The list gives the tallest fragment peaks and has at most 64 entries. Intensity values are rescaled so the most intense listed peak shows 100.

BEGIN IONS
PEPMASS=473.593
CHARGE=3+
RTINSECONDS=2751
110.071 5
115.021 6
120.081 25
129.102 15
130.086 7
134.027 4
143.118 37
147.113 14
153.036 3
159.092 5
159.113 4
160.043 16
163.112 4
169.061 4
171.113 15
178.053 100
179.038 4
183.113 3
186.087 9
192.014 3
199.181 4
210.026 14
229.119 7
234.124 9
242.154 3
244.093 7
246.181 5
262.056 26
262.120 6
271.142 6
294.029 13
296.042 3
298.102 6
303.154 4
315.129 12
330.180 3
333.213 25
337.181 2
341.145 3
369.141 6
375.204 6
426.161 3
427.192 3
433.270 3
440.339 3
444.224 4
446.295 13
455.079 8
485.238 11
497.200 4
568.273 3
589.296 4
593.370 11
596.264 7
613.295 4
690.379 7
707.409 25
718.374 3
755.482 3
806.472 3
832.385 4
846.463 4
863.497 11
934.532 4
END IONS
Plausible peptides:
- AVANEAGVNFISVK, 0.99
Mods: none
Formula: C63H103N17O20
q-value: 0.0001
Measured neutral mass: 1417.757 Da
Annotation: 143.12 a2 | 707.41 y6 | 120.08 immonium F | 333.21 y3 | 129.10 y1-H2O | 171.11 b2 | 147.11 y1 | 446.30 y4 | 315.13 int ANE | 593.37 y5 | 485.24 b5 | 863.50 y8 | 130.09 y1-NH3 | 596.26 b7-NH3 | 690.38 y6-NH3 | 375.20 int NFI | 271.14 int GVN | 246.18 y2 | 934.53 y9 | 613.30 b7 | 846.46 y8-NH3 | 806.47 y7 | 242.15 b3

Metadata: Proteins were subjected to digestion with trypsin. Run on Q Exactive, fragmented with HCD.